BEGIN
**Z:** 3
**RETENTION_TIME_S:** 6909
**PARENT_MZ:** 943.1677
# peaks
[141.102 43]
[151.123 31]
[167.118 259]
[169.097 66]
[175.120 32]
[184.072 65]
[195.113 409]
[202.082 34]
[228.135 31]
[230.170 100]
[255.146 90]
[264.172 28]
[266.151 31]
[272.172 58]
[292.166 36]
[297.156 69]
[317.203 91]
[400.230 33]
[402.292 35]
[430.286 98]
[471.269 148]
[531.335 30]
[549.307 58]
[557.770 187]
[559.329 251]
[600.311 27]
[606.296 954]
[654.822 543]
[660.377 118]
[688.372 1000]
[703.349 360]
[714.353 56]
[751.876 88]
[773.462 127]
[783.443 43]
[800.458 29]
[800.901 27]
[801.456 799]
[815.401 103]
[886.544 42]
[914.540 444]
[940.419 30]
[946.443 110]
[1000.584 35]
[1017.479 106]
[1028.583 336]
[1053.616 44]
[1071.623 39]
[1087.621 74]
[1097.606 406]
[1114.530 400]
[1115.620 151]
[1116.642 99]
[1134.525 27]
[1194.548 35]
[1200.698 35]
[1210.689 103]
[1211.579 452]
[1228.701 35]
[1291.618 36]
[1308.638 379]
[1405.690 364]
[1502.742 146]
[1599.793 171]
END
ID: (tmt)-SLEEILNSIPPPPPPAMTNEAGAPR
Estimated probability: 99%
Modified residues: a TMT 6/10/11-plex tag on the N-terminus
Molecular formula: C122[13C]4H204N31[15N]O39S
Precursor error: +0.8 ppm
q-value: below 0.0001
Protein match: Structural maintenance of chromosomes protein 4 (SMC4, Q9NTJ3)
Protein's organism: Homo sapiens
What each peak is: y1 (175.120); y2 (272.172); y4 (400.230); y5 (471.269); y6 (600.311); y7 (714.353); y8 (815.401); y9 (946.443); y10 (1017.479); y11 (1114.530); y11 2+ (557.770); y12 (1211.579); y12 2+ (606.296); y13 (1308.638); y13 2+ (654.822); y14 (1405.690); y14 2+ (703.349); y15 (1502.742); y15 2+ (751.876); y16 (1599.793); b1 (317.203); b2 (430.286); b3 (559.329); b4 (688.372); b5 (801.456); b6 (914.540); b7 (1028.583); b8 (1115.620); b9 (1228.701); y2-NH3 (255.146); y12-NH3 (1194.548); y13-NH3 (1291.618); b5-H2O (783.443); b8-H2O (1097.606); b9-H2O (1210.689); a2 (402.292); a3 (531.335); a4 (660.377); a5 (773.462); a6 (886.544); a7 (1000.584); a8 (1087.621); a9 (1200.698); internal-PA-CO (141.102); internal-PP-CO (167.118); internal-PA (169.097); internal-NS-H2O (184.072); internal-PP (195.113); internal-NS (202.082); internal-LN (228.135); internal-PPA (266.151); internal-PPP (292.166); internal-AGAP (297.156); intact tag (230.170)

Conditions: The analysed material came from Homo sapiens. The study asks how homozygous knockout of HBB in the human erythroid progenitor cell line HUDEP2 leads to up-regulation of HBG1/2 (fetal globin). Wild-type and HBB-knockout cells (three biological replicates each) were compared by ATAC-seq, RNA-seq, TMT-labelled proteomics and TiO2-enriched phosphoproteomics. FASP trypsin digestion, 6-plex TMT labelling, HPLC peptide fractionation, TiO2 phosphopeptide enrichment; nano-LC (EASY-nLC 1000) C18 gradient with formic acid/acetonitrile, Orbitrap Exploris 480, DDA top-15 HCD. Protease: trypsin. Ion dissociation was performed by HCD.